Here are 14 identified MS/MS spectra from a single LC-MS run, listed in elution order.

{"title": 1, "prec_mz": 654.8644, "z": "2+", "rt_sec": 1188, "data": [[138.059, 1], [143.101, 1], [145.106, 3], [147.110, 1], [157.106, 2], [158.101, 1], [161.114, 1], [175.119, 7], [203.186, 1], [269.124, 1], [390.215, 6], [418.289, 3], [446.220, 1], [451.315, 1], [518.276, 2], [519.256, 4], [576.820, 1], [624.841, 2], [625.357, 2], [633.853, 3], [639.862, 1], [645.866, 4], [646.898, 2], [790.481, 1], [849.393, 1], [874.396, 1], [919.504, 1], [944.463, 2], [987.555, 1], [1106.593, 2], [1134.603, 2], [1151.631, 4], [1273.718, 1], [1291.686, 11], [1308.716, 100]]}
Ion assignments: {"y1+": 175.119, "y3+": 390.215, "y4+": 519.256, "y7++": 446.220, "b1+": 418.289, "b4+": 790.481, "b5+": 919.504, "b7+": 1134.603, "y7-NH3+": 874.396, "precursor-H2O++": 645.866, "precursor+": 1308.716}
Proposed peptide: [+304.2054]-ISREESQR - good
Protein's organism: Homo sapiens | Order not shown by the fragments: S2-E4, S6-Q7

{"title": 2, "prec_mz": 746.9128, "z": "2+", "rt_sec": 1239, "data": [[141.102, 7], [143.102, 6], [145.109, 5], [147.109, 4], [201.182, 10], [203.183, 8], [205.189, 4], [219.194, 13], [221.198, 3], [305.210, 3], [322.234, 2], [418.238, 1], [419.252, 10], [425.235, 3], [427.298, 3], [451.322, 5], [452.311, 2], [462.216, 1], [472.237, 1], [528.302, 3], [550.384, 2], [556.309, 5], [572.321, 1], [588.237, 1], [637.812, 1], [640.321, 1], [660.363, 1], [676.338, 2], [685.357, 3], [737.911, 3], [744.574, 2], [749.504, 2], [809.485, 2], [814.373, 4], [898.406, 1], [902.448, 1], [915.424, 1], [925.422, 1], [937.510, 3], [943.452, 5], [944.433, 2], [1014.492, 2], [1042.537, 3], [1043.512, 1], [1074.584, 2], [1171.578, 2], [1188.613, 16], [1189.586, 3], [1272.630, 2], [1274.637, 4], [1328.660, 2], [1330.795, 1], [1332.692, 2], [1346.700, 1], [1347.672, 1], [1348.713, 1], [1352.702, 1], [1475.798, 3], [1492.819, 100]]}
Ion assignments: {"y1+": 451.322, "y2+": 550.384, "y5+": 937.510, "y6+": 1074.584, "b1+": 419.252, "b2+": 556.309, "b3+": 685.357, "b5+": 943.452, "b5-H2O+": 925.422, "precursor-H2O++": 737.911, "precursor+": 1492.819, "cleaved tag": 305.210}
Proposed peptide: [+304.2054]-NHEEEVK[+304.2054] - good
Protein's organism: Homo sapiens | Order not shown by the fragments: none

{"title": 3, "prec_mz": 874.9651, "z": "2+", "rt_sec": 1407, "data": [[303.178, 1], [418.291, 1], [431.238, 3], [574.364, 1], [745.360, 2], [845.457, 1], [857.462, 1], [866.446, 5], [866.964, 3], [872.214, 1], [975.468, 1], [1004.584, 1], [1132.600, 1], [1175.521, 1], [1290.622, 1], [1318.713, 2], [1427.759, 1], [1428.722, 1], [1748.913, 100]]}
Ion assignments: {"y2+": 303.178, "y3+": 431.238, "y6+": 745.360, "y8+": 975.468, "y10+": 1175.521, "b1+": 418.291, "b6+": 1004.584, "b9+": 1318.713, "b10-H2O+": 1428.722, "precursor-NH3++": 866.446}
Proposed peptide: [+304.2054]-LRAETEQGEQQR - good
Protein's organism: Homo sapiens | Order not shown by the fragments: A3-E4, T5-E6, Q7-E9, Q11-R12

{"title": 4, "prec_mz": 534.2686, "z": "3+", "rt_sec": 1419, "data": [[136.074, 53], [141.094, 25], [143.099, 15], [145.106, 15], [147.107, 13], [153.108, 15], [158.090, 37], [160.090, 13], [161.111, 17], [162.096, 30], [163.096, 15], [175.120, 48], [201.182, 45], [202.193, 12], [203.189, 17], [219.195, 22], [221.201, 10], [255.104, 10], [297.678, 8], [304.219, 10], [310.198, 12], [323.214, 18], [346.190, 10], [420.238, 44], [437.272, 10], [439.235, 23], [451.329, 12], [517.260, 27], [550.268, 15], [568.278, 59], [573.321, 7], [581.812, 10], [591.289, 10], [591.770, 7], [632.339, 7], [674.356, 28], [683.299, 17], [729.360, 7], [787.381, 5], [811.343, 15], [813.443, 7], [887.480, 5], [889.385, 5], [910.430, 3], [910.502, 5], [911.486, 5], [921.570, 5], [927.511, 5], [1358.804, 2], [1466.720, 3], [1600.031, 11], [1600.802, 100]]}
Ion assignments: {"y1+": 175.120, "y3+": 439.235, "y4+": 568.278, "y5+": 683.299, "y6+": 811.343, "y7+": 910.430, "y9++": 591.289, "b1+": 420.238, "b3++": 346.190, "b6++": 517.260, "y1-NH3+": 158.090, "y4-H2O+": 550.268, "precursor+": 1600.802, "Y immonium": 136.074}
Proposed peptide: [+304.2054]-DRDVQDETYR - firm
Protein's organism: Homo sapiens | Order not shown by the fragments: R2-D3, T8-Y9

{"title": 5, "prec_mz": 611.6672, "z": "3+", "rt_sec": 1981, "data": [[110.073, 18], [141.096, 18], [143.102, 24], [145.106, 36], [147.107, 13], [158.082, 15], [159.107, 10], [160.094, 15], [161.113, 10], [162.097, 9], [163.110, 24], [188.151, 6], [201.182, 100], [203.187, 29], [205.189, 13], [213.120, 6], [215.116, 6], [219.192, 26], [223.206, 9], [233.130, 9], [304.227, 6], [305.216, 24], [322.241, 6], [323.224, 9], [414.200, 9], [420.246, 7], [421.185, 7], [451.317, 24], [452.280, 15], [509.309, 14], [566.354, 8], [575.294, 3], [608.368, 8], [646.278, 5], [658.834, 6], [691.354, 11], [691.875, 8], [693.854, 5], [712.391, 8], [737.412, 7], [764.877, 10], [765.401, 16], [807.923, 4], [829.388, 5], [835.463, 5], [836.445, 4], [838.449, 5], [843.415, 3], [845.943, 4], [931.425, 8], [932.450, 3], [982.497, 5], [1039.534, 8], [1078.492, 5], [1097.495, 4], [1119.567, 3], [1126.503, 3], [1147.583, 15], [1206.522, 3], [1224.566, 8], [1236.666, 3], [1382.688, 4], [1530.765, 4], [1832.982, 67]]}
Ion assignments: {"y1+": 451.317, "y9++": 691.354, "b1+": 452.280, "b3+": 608.368, "b4+": 737.412, "b7-NH3+": 1119.567, "precursor+": 1832.982}
Proposed peptide: [+304.2054]-FGVEQDRMDK[+304.2054] - good
Protein's organism: Homo sapiens | Order not shown by the fragments: G2-V3, Q5-D9

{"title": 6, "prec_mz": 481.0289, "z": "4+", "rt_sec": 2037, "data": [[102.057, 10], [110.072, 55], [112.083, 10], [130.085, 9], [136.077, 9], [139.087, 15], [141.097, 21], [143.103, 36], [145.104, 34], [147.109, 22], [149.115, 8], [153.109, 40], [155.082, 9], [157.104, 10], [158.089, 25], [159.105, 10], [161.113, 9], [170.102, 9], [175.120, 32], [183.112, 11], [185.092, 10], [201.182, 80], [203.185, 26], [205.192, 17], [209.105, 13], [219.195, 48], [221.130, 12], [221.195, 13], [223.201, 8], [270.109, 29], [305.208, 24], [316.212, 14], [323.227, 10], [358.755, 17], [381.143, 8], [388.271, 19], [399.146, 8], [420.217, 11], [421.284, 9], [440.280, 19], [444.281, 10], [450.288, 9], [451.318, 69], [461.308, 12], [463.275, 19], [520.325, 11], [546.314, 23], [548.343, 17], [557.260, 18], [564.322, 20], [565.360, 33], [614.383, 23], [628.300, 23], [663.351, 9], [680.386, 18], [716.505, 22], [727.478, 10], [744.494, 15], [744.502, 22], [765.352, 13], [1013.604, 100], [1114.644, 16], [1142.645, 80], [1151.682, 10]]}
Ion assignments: {"y1+": 451.318, "y2+": 565.360, "y3+": 680.386, "b1+": 461.308, "b3++": 316.212, "b4+": 744.502, "b5++": 421.284, "b7+": 1013.604, "b8+": 1142.645, "b4-NH3+": 727.478, "a4+": 716.505, "a8+": 1114.644, "int PGD": 270.109}
Proposed peptide: [+304.2054]-RLGLPGDEVDNK[+304.2054] - firm
Protein's organism: Homo sapiens | Order not shown by the fragments: L2-G3, G6-D7

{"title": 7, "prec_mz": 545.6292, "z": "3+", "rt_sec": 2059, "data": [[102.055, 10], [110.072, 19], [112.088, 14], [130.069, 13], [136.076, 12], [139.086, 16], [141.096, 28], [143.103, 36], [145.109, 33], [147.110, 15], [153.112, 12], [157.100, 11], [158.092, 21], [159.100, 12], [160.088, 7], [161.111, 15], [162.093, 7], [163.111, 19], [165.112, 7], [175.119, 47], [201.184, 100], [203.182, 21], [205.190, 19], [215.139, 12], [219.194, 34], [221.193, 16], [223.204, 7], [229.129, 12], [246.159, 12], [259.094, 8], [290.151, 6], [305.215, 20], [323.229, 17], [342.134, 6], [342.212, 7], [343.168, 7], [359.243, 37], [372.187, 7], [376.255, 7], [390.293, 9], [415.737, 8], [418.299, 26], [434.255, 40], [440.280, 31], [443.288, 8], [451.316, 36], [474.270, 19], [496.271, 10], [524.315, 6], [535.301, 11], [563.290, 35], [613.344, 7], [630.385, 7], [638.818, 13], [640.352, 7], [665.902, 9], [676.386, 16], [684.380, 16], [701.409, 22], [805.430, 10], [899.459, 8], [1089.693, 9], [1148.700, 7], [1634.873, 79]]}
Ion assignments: {"y1+": 175.119, "y2+": 246.159, "y3+": 359.243, "y4+": 474.270, "y6+": 701.409, "y7++": 415.737, "b1+": 434.255, "b2+": 563.290, "b3+": 676.386, "b4+": 805.430, "b8++": 638.818, "y1-NH3+": 158.092, "y2-NH3+": 229.129, "y3-NH3+": 342.212, "y5-NH3+": 613.344, "y6-NH3+": 684.380, "a2+": 535.301, "precursor+": 1634.873, "E immonium": 102.055, "R-NH3 immonium": 112.088, "cleaved tag": 305.215}
Proposed peptide: [+304.2054]-EELEEARDIAR - firm
Protein's organism: Homo sapiens | Order not shown by the fragments: A6-R7

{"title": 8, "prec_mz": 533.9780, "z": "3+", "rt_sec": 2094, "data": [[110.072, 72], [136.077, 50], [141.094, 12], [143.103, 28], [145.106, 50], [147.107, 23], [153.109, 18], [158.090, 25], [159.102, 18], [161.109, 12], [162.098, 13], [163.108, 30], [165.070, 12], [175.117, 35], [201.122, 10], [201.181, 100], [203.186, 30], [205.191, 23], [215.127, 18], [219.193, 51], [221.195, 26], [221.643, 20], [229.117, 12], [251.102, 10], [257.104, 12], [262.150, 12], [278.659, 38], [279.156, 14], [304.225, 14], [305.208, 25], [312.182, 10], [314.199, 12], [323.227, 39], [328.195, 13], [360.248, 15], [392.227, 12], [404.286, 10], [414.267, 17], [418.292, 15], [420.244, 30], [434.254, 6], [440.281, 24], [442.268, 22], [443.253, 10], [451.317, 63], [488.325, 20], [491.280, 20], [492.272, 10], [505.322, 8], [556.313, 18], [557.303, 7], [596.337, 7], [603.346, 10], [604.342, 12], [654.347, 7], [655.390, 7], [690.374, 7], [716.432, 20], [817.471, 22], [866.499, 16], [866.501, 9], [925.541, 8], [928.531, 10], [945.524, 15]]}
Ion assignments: {"y1+": 175.117, "y2+": 262.150, "y4+": 488.325, "y5+": 603.346, "y6+": 716.432, "y7+": 817.471, "y8+": 945.524, "b1+": 442.268, "b1++": 221.643, "b2+": 556.313, "b2++": 278.659, "b3+": 655.390, "b3++": 328.195, "b4++": 392.227, "y1-NH3+": 158.090, "b8-H2O++": 604.342, "H immonium": 110.072}
Proposed peptide: [+304.2054]-HNVQTLDIISR - firm
Protein's organism: Homo sapiens | Order not shown by the fragments: none

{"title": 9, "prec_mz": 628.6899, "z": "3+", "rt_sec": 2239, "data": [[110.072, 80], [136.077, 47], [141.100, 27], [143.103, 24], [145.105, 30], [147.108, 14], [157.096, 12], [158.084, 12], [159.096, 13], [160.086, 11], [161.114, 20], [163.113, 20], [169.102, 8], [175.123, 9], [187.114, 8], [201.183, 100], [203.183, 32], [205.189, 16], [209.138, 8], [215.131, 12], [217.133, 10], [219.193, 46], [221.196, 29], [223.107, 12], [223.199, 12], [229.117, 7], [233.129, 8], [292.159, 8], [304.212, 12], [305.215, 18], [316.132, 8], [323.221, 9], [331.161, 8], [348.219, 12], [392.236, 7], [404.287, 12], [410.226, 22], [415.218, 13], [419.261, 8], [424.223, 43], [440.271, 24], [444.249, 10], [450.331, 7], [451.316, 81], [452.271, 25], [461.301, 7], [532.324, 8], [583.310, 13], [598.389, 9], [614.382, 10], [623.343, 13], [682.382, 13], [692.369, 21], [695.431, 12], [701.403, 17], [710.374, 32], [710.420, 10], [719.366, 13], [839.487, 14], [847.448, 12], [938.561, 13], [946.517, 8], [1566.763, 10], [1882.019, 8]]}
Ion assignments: {"y1+": 451.316, "y2+": 598.389, "y3+": 695.431, "y3++": 348.219, "y5+": 839.487, "y6+": 938.561, "b3+": 623.343, "b4+": 710.374, "b5+": 847.448, "b5++": 424.223, "b6+": 946.517, "b4-H2O+": 692.369, "b5-H2O++": 415.218, "a4+": 682.382, "H immonium": 110.072}
Proposed peptide: [+304.2054]-FNGSHVVGSPFK[+304.2054] - firm
Protein's organism: Homo sapiens | Order not shown by the fragments: F1-G3, G8-S9

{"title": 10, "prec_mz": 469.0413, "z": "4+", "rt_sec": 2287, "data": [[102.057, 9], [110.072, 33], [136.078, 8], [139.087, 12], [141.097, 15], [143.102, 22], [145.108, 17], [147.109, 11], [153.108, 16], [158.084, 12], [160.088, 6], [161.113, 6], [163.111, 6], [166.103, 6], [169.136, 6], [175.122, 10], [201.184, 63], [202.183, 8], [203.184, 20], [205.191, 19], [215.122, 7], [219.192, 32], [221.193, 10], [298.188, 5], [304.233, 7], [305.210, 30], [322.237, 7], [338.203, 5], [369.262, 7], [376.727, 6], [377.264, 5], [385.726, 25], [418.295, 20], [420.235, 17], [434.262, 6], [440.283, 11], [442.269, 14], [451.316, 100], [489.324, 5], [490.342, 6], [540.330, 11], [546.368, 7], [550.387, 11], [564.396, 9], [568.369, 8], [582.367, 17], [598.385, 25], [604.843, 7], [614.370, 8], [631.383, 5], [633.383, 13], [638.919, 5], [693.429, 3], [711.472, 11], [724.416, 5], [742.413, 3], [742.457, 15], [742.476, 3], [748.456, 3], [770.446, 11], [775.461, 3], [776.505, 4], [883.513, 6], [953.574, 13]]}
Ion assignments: {"y1+": 451.316, "y2+": 550.387, "b1+": 418.295, "b3+": 633.383, "b4+": 770.446, "b4++": 385.726, "b5+": 883.513, "b5++": 442.269, "b4-H2O++": 376.727, "b7-H2O++": 540.330, "b8-H2O++": 604.843, "H immonium": 110.072, "cleaved tag": 305.210}
Proposed peptide: [+304.2054]-LQSHLLTEPVK[+304.2054] - firm
Protein's organism: Homo sapiens | Order not shown by the fragments: Q2-S3, L6-P9

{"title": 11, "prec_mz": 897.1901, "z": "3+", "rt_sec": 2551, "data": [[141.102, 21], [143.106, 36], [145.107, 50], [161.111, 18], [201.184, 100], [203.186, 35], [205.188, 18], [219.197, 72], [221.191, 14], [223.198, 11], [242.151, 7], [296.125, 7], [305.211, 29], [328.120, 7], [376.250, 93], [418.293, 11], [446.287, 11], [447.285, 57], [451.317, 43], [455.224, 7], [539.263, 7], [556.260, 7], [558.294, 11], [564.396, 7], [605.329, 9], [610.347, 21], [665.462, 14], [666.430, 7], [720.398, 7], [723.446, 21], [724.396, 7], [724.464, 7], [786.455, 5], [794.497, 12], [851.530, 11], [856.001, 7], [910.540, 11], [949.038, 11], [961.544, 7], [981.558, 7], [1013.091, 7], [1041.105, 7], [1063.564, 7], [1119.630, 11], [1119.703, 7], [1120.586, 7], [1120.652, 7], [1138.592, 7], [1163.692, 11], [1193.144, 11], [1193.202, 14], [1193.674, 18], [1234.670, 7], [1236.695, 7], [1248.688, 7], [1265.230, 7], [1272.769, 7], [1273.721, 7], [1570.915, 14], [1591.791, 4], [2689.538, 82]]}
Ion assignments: {"y1+": 451.317, "y2+": 564.396, "y3+": 665.462, "y4+": 794.497, "b1+": 376.250, "b2+": 447.285, "b3+": 610.347, "b4+": 723.446, "b8+": 1138.592, "b9+": 1570.915, "b14++": 1063.564, "b8-H2O+": 1120.586, "precursor+": 2689.538, "int PLDET": 556.260, "cleaved tag": 305.211}
Proposed peptide: [+304.2054]-AAYLQETGK[+304.2054]PLDETLK[+304.2054] - firm
Protein's organism: Homo sapiens | Order not shown by the fragments: Q5-G8, P10-D12

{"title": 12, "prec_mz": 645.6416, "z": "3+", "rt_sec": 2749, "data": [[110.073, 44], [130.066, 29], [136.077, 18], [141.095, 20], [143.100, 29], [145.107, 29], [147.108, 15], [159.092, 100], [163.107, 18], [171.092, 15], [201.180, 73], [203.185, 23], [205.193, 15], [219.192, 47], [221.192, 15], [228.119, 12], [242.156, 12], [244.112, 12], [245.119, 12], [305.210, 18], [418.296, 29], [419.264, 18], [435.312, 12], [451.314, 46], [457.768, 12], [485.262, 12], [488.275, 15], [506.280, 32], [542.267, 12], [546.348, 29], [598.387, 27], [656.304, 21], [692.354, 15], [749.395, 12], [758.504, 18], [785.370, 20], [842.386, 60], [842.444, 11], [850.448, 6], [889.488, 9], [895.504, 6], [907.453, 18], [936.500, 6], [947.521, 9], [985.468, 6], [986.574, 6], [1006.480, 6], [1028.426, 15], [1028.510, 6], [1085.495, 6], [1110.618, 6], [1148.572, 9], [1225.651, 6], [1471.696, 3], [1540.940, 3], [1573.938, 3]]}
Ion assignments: {"y4+": 542.267, "y5+": 656.304, "y6+": 785.370, "y7+": 842.386, "y9+": 1085.495, "b2+": 506.280, "b3+": 692.354, "b4+": 749.395, "b5+": 850.448, "b6+": 907.453, "b2-H2O+": 488.275, "Y immonium": 136.077, "W immonium": 159.092}
Proposed peptide: [+304.2054]-NSWGTGWGENGYFR - firm
Protein's organism: Homo sapiens | Order not shown by the fragments: N1-S2, G11-R14

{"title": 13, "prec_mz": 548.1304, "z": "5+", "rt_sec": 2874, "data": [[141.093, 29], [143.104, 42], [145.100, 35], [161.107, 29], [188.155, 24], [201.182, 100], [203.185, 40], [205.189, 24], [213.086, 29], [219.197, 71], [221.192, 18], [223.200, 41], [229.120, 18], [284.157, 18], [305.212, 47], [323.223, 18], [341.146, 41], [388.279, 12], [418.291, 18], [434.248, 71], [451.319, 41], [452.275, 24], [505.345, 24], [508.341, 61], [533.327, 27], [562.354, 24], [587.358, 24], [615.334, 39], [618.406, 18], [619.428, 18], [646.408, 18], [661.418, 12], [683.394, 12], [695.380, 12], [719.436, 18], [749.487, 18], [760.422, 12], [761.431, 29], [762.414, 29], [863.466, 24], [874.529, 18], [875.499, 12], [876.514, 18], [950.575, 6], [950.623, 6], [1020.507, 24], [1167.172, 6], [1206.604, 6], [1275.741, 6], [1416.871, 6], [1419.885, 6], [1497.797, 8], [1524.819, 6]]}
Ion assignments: {"y1+": 451.319, "y4+": 749.487, "b1+": 434.248, "b2+": 533.327, "b3+": 646.408, "b4+": 761.431, "b5+": 874.529, "b7+": 1419.885, "y2-NH3+": 562.354, "a3+": 618.406, "int PDQ": 341.146, "cleaved tag": 305.212}
Proposed peptide: [+304.2054]-EVIDLLK[+304.2054]PDQVEGIQK[+304.2054] - firm
Protein's organism: Homo sapiens | Order not shown by the fragments: L6-K7, P8-E12, G13-Q15

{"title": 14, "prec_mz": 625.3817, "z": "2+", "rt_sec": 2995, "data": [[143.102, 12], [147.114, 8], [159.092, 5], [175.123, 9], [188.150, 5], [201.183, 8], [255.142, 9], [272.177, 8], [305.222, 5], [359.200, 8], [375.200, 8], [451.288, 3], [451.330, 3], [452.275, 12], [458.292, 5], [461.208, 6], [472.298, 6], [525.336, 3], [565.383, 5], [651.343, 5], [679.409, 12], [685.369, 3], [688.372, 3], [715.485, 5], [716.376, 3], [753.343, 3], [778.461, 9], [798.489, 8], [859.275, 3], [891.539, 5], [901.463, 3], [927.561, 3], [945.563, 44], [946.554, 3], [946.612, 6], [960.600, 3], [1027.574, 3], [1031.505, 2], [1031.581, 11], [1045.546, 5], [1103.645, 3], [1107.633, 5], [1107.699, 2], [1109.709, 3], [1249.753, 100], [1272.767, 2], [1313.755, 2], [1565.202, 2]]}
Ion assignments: {"y2+": 272.177, "y3+": 359.200, "y7+": 798.489, "b1+": 452.275, "b3+": 679.409, "b4+": 778.461, "y2-NH3+": 255.142, "b6-H2O+": 960.600, "precursor+": 1249.753}
Proposed peptide: [+304.2054]-FLNVLSPR - firm
Protein's organism: Homo sapiens | Order not shown by the fragments: L2-N3, P7-R8

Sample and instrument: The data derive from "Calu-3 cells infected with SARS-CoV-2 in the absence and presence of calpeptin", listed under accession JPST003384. The sample originates from Homo sapiens. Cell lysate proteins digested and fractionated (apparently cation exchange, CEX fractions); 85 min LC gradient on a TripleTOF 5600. Conditions of this sample: strain: Calu-3; material: cells. Digestion enzyme: trypsin. Mass spectrometer used: TripleTOF 5600.